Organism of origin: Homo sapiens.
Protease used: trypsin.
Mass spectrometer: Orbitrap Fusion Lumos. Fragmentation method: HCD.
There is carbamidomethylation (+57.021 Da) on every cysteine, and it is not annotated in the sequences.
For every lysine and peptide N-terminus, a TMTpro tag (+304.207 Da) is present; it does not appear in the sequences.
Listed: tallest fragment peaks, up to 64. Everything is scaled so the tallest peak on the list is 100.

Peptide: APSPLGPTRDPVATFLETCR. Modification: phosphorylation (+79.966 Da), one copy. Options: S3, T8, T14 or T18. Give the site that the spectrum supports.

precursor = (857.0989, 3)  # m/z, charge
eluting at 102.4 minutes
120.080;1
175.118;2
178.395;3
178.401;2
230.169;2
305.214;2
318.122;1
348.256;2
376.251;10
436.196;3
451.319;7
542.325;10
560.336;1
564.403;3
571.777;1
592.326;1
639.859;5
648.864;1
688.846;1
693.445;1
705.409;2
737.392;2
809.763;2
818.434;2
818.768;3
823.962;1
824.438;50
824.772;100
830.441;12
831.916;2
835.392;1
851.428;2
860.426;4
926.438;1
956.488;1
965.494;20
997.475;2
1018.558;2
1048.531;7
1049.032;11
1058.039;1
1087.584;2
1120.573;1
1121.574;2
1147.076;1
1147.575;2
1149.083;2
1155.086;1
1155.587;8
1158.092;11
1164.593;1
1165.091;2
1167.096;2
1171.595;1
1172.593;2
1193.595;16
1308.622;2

S3 carries the modification: APS[Phospho]PLGPTRDPVATFLETCR. Checked against y14++ at 831.916, y15++ at 860.426 and y17++ at 965.494: S3 fits, no fit for T8. Compatible with y15++ at 860.426, y17++ at 965.494 and y10 at 1193.595: S3. Not compatible: T14. The ions y15++ at 860.426, y17++ at 965.494 and y10 at 1193.595 fit S3 and not T18.

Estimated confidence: firm
Peak identities:
mz,ion
175.12,y1
436.20,y3
926.44,y7
997.48,y8
1193.60,y10
1308.62,y11
831.92,y14++
860.43,y15++
965.49,y17++
376.25,b1
688.85,b10++
318.12,y2-NH3
956.49,y17-H2O++
1048.53,y19-H3PO4++
542.33,b3-H3PO4
639.86,b10-H3PO4++
823.96,b14-H3PO4++
1018.56,b17-H3PO4++
348.26,a1
824.44,precursor-H3PO4+++
851.43,precursor-NH3+++
120.08,immonium F
305.21,cleaved tag
824.77,precursor-H3PO4+++ isotope
1049.03,y19-H3PO4++ isotope